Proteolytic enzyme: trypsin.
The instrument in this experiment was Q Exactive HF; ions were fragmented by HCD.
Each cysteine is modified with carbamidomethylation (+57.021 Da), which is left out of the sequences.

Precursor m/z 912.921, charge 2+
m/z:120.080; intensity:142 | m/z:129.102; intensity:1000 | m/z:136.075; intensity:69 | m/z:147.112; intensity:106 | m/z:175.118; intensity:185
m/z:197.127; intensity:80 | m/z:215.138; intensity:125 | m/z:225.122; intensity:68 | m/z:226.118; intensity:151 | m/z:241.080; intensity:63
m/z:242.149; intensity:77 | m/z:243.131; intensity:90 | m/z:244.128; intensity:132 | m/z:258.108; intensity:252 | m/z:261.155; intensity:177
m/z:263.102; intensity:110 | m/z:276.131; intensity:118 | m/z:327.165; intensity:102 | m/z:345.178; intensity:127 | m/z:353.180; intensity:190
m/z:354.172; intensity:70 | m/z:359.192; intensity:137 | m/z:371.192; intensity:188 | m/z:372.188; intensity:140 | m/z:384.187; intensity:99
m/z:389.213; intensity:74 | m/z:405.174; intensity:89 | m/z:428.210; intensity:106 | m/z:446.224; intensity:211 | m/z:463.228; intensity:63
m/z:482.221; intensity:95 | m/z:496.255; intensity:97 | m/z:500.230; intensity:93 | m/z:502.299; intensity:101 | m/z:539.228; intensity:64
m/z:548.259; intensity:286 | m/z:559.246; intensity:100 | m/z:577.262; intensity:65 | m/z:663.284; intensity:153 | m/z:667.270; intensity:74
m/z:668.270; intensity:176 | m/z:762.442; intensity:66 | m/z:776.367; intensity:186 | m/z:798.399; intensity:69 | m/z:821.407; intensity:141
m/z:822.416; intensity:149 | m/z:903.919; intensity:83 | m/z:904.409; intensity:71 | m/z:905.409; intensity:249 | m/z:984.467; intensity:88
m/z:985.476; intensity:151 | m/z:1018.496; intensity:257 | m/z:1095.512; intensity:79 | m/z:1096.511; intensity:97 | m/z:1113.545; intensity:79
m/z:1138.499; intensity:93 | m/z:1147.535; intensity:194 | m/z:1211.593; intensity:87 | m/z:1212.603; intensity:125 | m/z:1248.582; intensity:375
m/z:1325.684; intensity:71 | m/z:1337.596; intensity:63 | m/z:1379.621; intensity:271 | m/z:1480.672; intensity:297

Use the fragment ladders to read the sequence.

Precursor (2+) at m/z 912.921: neutral mass 1823.827 Da.

y series, C-terminal end first, starting from the mass of water plus a proton (19.018):
y1 175.118: +156.100 = R
y ion 548.259: +373.141 = a gap, left open
y ion 663.284: +115.025 = D
y ion 776.367: +113.083 = L/I
y ion 905.409: +129.042 = E
y ion 1018.496: +113.087 = L/I
y ion 1147.535: +129.039 = E
y ion 1248.582: +101.047 = T
y ion 1379.621: +131.039 = M
y ion 1480.672: +101.051 = T
Difference between MH+ and the last y ion: 344.16 = a gap, left open

b ladder, starting at 1.007 for a proton, read from the N-terminus:
b ion 345.178: +344.171 = a gap, left open
b ion 446.224: +101.046 = T
b ion 577.262: +131.038 = M

So far the sequence reads <344.171>TMTELELD<373.141>R, with masses in place of the unread parts. Leu and Ile weigh the same, so both are written L.

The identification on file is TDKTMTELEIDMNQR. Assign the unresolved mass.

344.171 = TDK (calculated 344.170)
373.141 = MNQ (calculated 373.142)
Peptide mass: 1823.839 Da (calculated).

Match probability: 99%
Annotated peaks:
175.118 y1
327.165 b3-H2O
345.178 b3
428.210 b4-H2O
446.224 b4
548.259 y4
559.246 b5-H2O
577.262 b5
663.284 y5
776.367 y6
903.919 prec-H2O^2
904.409 prec-NH3^2
905.409 y7
1018.496 y8
1147.535 y9
1248.582 y10
1379.621 y11
1480.672 y12
Probable co-eluting peptide: ELQELVQYPVEHPDK (2+, m/z 912.46): y1 147.112, b2 243.131, y3 359.192, b3 371.192, b4 500.230, y7 821.407, y8 984.467, y10 1211.593